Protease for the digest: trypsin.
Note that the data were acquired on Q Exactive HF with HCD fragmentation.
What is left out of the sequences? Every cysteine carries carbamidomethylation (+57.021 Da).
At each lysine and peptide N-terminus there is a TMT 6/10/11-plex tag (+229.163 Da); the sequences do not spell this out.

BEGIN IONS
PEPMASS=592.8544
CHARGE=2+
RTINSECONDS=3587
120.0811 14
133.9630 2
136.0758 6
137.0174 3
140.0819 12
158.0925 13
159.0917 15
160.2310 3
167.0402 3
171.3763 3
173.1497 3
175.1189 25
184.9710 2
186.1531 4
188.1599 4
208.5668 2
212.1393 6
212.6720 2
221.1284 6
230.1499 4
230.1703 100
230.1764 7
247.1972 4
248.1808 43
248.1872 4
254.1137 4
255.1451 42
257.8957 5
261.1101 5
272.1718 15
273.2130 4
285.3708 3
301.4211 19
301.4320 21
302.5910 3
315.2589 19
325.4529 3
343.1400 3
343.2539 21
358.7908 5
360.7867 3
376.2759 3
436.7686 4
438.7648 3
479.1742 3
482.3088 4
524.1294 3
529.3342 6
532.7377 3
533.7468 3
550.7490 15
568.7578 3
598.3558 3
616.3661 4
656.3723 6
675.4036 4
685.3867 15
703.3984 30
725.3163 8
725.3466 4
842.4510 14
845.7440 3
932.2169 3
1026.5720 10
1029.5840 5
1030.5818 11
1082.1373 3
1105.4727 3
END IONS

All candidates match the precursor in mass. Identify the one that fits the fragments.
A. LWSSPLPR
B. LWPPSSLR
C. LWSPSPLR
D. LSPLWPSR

Option A. b and y ions matched in the spectrum: 9 for A, 5 for B, 6 for C and 3 for D.

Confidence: 99%
Fragment assignments:
y1-NH3 158.0925
imm W 159.0917
y1 175.1189
intact tag 230.1703
y2-NH3 255.1451
y2 272.1718
a1 315.2589
b1 343.2539
y4 482.3088
b2 529.3342
b3-H2O 598.3558
b3 616.3661
y6 656.3723
a4 675.4036
b4-H2O 685.3867
b4 703.3984
y7 842.4510